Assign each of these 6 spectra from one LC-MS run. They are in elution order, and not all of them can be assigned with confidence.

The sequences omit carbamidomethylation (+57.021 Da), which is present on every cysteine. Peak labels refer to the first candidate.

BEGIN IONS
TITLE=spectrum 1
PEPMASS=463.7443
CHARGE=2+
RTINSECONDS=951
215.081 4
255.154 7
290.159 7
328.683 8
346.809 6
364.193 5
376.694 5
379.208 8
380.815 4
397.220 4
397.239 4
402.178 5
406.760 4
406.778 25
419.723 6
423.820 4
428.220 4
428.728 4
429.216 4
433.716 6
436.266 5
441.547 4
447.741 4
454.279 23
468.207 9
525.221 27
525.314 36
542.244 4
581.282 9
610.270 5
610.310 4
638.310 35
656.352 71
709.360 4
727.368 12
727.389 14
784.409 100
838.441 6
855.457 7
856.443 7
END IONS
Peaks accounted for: 454.279 -> y4, 525.314 -> y5, 656.352 -> y6, 328.683 -> y6^2+, 727.389 -> y7, 364.193 -> y7^2+, 784.409 -> y8, 855.457 -> y9, 402.178 -> b5, 610.270 -> b7, 436.266 -> y4-18, 419.723 -> y9-17^2+, 379.208 -> int(AHGL)
Candidate sequences:
1) AAGAMAHGLK [99%]
Protein match: Two-component response regulator (CCNA_02845, A0A0H3CD88)
Position in protein: 12-21
Organism: Caulobacter vibrioides
Peptide ends: one end was not made by the enzyme
Order taken from the database: G8-K10

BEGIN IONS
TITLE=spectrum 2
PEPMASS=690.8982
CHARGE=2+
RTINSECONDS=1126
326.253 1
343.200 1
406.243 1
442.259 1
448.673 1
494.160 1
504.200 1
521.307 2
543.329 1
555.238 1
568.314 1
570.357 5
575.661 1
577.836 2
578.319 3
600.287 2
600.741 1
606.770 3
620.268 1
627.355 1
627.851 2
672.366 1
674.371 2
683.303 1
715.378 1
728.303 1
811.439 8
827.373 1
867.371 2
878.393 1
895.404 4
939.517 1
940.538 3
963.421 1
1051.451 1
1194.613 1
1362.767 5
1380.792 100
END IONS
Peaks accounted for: 543.329 -> y5, 811.439 -> y8, 343.200 -> b3, 442.259 -> b4, 570.357 -> b5, 568.314 -> y11-18^2+, 1380.792 -> precursor
Candidate sequences:
1) KVDVKPGNASPLR [45%]
2) anything else [55%]

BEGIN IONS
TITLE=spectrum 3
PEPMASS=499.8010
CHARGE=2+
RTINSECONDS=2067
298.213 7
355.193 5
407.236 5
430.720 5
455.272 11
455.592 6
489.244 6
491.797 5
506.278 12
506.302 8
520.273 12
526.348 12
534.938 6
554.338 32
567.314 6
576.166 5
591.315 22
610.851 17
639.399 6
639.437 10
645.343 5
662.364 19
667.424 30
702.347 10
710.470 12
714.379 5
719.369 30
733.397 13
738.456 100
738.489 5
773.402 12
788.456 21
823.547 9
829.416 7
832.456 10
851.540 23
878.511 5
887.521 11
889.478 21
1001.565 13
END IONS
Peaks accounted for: 455.272 -> b4, 554.338 -> b5, 667.424 -> b6, 738.456 -> b7, 851.540 -> b8, 823.547 -> a8, 298.213 -> int(LAL)
Candidate sequences:
1) RIGQVLALE [98%]
Protein match: SDR pteridine reductase (CCNA_00422, A0A0H3C5D6)
Position in protein: 15-23
Organism: Caulobacter vibrioides
Peptide ends: one end was not made by the enzyme
Order taken from the database: R1-Q4

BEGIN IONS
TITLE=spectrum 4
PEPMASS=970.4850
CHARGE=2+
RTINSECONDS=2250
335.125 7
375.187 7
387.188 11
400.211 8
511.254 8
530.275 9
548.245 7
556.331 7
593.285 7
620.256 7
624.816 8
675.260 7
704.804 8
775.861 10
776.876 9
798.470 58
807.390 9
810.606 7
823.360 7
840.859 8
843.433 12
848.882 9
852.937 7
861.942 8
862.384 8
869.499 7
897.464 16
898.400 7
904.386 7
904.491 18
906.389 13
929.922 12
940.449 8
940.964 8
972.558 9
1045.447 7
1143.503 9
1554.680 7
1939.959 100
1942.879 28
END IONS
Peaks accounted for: 1045.447 -> y10, 798.470 -> b8, 852.937 -> b17-17^2+, 1939.959 -> precursor
Candidate sequences:
1) AIKVGDTLPAATFM[Oxidation]TSTAE [60%]
2) anything else [40%]

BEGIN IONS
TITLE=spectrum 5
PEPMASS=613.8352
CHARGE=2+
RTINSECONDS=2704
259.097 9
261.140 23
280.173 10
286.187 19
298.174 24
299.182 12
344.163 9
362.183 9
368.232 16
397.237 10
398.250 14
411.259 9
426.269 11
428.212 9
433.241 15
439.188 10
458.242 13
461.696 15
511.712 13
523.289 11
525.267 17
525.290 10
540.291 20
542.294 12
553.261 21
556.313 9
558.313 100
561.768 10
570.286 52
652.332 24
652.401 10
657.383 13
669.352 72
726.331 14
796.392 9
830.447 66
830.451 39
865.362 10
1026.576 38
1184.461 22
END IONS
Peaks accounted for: 261.140 -> y2, 558.313 -> y5, 657.383 -> y6, 570.286 -> b6, 669.352 -> b7, 439.188 -> b5-18, 553.261 -> b6-17, 652.332 -> b7-17, 542.294 -> a6, 298.174 -> int(PVT), 411.259 -> int(PVTL), 428.212 -> int(AENL)
Candidate sequences:
1) AAAENLVPVTLE [75%]
2) anything else [25%]

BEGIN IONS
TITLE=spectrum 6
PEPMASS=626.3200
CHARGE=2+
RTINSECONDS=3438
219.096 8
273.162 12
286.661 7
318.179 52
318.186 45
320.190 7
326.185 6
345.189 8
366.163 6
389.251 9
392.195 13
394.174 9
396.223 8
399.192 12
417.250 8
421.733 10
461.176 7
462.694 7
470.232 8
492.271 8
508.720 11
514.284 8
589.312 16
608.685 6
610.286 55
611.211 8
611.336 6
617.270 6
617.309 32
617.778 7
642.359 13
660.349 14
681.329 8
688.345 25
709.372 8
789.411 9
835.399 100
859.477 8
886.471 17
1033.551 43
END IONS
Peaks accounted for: 219.096 -> y2, 366.163 -> y3, 610.286 -> y5, 681.329 -> y6, 835.399 -> y8, 318.179 -> b3, 417.250 -> b4, 642.359 -> b7, 886.471 -> b9, 1033.551 -> b10, 389.251 -> a4, 617.309 -> precursor-18^2+, 392.195 -> int(PFF)
Candidate sequences:
1) VAFVPGAPFFAE [99%]
Protein match: Aminotransferase class I family protein (CCNA_02244, A0A0H3C9C3)
Position in protein: 378-389
Organism: Caulobacter vibrioides
Peptide ends: one end was not made by the enzyme
Order taken from the database: V1-F3, P5-G6, P8-F9, A11-E12

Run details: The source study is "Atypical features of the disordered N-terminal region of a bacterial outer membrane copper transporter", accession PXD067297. The sample was sourced from Caulobacter vibrioides NA1000. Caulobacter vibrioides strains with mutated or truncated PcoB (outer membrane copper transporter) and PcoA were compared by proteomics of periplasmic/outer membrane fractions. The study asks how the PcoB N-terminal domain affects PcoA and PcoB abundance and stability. Experimental condition: strain: NA1000; medium: PYE. Enzyme used for proteolysis: trypsin. The instrument was timsTOF Pro.